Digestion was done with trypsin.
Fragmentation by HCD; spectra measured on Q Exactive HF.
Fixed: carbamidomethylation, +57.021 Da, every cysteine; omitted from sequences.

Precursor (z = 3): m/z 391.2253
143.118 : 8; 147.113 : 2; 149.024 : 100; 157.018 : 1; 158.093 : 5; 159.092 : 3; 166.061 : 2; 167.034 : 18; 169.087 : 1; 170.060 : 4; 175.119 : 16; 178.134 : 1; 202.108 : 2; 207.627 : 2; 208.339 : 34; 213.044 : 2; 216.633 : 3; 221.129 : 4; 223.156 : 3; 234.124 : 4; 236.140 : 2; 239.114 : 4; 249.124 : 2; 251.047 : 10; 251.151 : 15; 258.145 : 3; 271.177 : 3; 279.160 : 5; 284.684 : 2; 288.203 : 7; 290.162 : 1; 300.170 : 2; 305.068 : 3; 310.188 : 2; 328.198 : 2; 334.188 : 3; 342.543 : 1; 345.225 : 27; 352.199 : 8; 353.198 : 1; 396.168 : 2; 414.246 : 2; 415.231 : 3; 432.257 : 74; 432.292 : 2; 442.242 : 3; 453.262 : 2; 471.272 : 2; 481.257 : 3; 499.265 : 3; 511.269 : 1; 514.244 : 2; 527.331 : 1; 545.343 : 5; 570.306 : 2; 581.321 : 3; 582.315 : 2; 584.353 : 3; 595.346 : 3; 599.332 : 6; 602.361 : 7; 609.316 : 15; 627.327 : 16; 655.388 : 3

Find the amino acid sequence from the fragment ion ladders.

Given a precursor m/z of 391.2253 and a charge of 3+, the neutral mass equals 1170.654 Da.

Beginning at water plus a proton (19.018), read the y ions from the C-terminus:
y1 175.119: +156.101 = R
y2 288.203: +113.084 = L/I
y3 345.225: +57.022 = G
y4 432.257: +87.032 = S
y5 545.343: +113.086 = L/I
y6 602.361: +57.018 = G
MH+ - last y ion: 569.30 = an unresolved gap

b-ion ladder, read starting at the N-terminus, from a single proton (1.007):
b2 251.151: +250.144 = tentatively H + L/I, order unknown
b3 352.199: +101.048 = T
b4 499.265: +147.066 = F
b5 570.306: +71.041 = A
b6 627.327: +57.021 = G

Reading, N- to C-terminus: <250.144>TFAGLSGLR (unresolved stretches are given as masses). Mass does not tell L from I, so L stands for either.

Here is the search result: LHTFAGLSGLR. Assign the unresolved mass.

- LH: calculated 250.143, observed 250.144
The peptide's calculated mass is 1170.651 Da.

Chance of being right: 99%
Explained peaks:
ion	m/z
y1-17	158.093
y1	175.119
y4-18^2	207.627
y4^2	216.633
internal-TF-28	221.129
a2	223.156
internal-HT	239.114
internal-TF	249.124
b2	251.151
internal-GLS	258.145
y2-17	271.177
y2	288.203
y3-17	328.198
b3-18	334.188
y3	345.225
b3	352.199
y4-18	414.246
y4-17	415.231
y4	432.257
a4	471.272
b4-18	481.257
b4	499.265
y5-18	527.331
y5	545.343
b5	570.306
y6-18	584.353
a6	599.332
y6	602.361
b6-18	609.316
b6	627.327
y7-18	655.388